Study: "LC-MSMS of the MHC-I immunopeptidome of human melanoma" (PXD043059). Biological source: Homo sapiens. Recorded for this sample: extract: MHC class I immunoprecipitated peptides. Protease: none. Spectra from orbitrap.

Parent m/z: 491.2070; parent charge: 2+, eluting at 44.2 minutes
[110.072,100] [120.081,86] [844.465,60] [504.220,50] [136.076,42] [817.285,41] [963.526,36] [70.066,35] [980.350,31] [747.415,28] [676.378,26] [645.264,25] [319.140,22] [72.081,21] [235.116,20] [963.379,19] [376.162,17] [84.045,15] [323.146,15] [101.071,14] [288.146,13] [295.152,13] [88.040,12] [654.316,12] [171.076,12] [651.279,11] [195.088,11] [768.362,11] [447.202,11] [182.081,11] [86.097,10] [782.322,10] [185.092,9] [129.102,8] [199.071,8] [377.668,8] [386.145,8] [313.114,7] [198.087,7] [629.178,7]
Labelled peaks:
m/z 182.081: y1 +Y
m/z 319.140: y2 +H
m/z 376.162: y3 +G
m/z 447.202: y4 +A
m/z 504.220: y5 +G
m/z 198.087: b2-H2O
m/z 199.071: b2-NH3
m/z 313.114: b3-H2O
m/z 645.264: b7-H2O
m/z 782.322: b8-H2O
m/z 101.071: a1
m/z 195.088: int GH
m/z 323.146: int GAGH
m/z 84.045: imm Q-NH3
m/z 88.040: imm D
m/z 110.072: imm H
m/z 120.081: imm F
m/z 136.076: imm Y
Candidate: QSDFGAGHY
Est. probability: 0.99
Not ruled out: none
Molecular formula: C43H56N12O15
Theoretical neutral mass: 980.3988 Da
Precursor mass error: +0.6 ppm
Bond coverage: 5 of 8
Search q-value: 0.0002